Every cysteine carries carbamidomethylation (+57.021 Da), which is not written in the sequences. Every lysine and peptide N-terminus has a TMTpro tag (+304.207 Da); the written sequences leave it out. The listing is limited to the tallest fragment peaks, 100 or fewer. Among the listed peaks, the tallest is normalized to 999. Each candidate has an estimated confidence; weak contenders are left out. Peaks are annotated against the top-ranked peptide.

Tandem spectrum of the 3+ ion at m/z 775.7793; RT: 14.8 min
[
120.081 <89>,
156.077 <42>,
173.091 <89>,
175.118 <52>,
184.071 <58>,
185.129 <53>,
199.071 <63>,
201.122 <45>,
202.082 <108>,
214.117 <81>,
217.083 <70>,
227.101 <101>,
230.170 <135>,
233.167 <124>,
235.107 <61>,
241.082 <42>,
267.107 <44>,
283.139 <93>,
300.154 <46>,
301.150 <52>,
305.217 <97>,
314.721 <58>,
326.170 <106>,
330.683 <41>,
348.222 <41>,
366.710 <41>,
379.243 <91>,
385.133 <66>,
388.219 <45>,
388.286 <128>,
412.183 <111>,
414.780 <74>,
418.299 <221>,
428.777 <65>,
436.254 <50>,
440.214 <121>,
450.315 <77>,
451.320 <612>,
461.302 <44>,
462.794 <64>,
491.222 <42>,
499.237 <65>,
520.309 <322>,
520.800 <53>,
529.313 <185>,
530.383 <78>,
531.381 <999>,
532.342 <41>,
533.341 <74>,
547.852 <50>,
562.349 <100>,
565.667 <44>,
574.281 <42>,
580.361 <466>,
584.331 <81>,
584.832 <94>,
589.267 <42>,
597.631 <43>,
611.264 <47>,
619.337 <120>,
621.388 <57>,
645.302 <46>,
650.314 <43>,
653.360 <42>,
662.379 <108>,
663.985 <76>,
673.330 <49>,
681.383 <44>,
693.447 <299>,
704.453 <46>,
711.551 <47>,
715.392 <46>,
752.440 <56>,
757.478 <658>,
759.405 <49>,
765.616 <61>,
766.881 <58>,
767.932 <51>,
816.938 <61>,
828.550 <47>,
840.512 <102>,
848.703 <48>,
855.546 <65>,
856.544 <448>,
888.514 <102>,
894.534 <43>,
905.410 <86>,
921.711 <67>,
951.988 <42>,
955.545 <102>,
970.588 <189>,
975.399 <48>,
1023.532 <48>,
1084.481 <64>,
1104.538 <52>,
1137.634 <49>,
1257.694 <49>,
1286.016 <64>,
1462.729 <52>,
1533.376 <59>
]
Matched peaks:
mz,ion
451.32,y1 +K
580.36,y2 +E
693.45,y3 +L
840.51,y4 +F
955.55,y5 +D
418.30,b1 +L
531.38,b2 +L
757.48,b4 +PE
856.54,b5 +V
970.59,b6 +N
1257.69,b9 +SEA
562.35,y2-H2O
828.55,a5
184.07,int NS-H2O
185.13,int AI
199.07,int SE-H2O
202.08,int NS
214.12,int VN
217.08,int SE
227.10,int PE
283.14,int VNS-H2O
300.15,int AID
301.15,int VNS
326.17,int PEV
440.21,int PEVN
120.08,Imm-F
305.22,whole tag
Suggested sequence: LLPEVNSEAIDFLEK [confident]
PTMs: only the fixed ones; Molecular formula: C94[13C]14H175N19[15N]4O32; Theoretical neutral mass: 2324.3125 Da; Backbone bonds with an ion: 11 of 14; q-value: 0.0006; Taxon: Homo sapiens; Precursor neutral mass: 2324.316 Da

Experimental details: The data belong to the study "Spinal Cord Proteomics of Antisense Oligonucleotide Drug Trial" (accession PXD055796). The sample originates from Homo sapiens. The sample: run type: fraction series; material: spinal cord tissue; extract: high-pH reversed-phase peptide fraction; fraction: 86. The sample was digested using trypsin. These are HCD spectra acquired on Orbitrap Astral.